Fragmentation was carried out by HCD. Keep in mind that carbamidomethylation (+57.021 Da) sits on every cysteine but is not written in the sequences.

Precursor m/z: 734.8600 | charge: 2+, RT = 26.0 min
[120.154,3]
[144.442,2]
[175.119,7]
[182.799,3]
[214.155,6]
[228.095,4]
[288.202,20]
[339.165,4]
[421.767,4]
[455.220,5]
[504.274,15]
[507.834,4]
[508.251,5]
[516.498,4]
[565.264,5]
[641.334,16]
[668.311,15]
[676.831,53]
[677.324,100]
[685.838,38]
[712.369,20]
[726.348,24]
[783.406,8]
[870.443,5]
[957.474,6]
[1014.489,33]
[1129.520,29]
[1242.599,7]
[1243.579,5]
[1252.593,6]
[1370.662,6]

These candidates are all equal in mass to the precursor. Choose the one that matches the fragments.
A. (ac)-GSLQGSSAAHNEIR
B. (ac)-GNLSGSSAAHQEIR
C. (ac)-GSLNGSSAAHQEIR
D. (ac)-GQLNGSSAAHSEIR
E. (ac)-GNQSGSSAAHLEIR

Choice D, (ac)-GQLNGSSAAHSEIR. How many b and y ions match? 2 for A, 2 for B, 2 for C, 11 for D and 2 for E.

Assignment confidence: near certain
Assignments: 175.119 -> y1, 228.095 -> b2, 288.202 -> y2, 455.220 -> b4, 504.274 -> y4, 641.334 -> y5, 676.831 -> y13-NH3(2+), 712.369 -> y6, 726.348 -> parent-NH3(2+), 783.406 -> y7, 870.443 -> y8, 957.474 -> y9, 1014.489 -> y10